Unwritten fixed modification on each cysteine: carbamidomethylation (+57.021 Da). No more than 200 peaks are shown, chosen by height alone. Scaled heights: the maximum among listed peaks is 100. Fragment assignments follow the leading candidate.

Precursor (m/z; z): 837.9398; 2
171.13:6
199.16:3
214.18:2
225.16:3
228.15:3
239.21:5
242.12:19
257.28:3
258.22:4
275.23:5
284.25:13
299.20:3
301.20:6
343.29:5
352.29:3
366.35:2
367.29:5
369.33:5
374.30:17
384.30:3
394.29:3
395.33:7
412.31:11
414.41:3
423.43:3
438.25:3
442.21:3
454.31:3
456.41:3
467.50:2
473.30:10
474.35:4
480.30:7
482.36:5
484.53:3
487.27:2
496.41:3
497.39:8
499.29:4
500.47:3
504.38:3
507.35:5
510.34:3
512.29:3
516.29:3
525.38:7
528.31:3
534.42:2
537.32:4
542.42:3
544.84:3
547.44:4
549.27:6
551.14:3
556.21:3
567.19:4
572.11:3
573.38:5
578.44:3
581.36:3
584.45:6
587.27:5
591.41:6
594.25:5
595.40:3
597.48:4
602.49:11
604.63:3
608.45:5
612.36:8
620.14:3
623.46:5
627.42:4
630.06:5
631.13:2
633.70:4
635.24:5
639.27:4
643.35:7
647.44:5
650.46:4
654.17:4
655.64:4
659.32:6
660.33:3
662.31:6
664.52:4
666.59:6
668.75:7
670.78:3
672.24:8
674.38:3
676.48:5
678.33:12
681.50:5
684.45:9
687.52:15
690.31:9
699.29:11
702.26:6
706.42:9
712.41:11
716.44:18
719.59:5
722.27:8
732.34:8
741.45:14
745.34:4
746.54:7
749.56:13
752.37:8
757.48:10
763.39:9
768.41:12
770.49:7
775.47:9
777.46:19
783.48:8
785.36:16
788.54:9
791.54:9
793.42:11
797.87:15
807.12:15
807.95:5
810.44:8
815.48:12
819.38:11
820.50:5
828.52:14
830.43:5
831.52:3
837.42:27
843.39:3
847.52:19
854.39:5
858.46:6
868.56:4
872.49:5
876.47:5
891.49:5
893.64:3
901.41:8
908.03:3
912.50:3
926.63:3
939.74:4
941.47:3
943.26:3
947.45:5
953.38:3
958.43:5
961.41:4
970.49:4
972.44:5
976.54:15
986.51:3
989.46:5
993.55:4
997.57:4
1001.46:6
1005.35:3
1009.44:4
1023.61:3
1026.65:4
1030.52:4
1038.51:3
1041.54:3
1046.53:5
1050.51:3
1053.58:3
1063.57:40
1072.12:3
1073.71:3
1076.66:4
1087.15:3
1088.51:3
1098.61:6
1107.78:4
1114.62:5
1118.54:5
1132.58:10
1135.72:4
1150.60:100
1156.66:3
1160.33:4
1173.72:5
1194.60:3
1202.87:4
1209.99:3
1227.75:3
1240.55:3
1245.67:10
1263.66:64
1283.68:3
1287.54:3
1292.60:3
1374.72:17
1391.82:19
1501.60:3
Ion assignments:
  275.23 y(2) +QK
  374.30 y(3) +V
  473.30 y(4) +V
  602.49 y(5) +E
  716.44 y(6) +N
  847.52 y(7) +M
  976.54 y(8) +E
  1063.57 y(9) +S
  1150.60 y(10) +S
  1263.66 y(11) +L
  1391.82 y(12) +Q
  171.13 b(2) +GL
  284.25 b(3) +L
  412.31 b(4) +Q
  525.38 b(5) +L
  612.36 b(6) +S
  828.52 b(8) +SE
  258.22 y(2)-NH3
  830.43 y(7)-NH3
  1046.53 y(9)-NH3
  1132.58 y(10)-H2O
  1245.67 y(11)-H2O
  1374.72 y(12)-NH3
  687.52 y(12)-H2O^2
  394.29 b(4)-H2O
  395.33 b(4)-NH3
  507.35 b(5)-H2O
  681.50 b(7)-H2O
  810.44 b(8)-H2O
  1283.68 b(12)-H2O
  384.30 a(4)
  497.39 a(5)
  474.35 y(4) iso1
  831.52 y(7)-NH3 iso1
Possible identities:
- GLLQLSSEMNEVVQK [0.99]
Monoisotopic mass: 1673.8658 Da
Precursor mass error: -0.5 ppm
Intensity explained: 36%
Bond coverage: 12 of 14
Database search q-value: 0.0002
Neutral mass: 1673.865 Da

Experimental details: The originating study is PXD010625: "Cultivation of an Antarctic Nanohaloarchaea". Sample conditions: run type: fraction series; organism: Candidatus Nanohaloarchaeum antarcticus with Halorubrum lacusprofundi (enrichment co-culture); material: cells (whole cell protein extract); extract: SDS-PAGE gel slice, in-gel trypsin digest; fraction: gel slice 95-175 kDa. Protein cleavage by trypsin. Mass spectrometer: Orbitrap Fusion Lumos. Fragment m/z values are accurate only to about 0.5.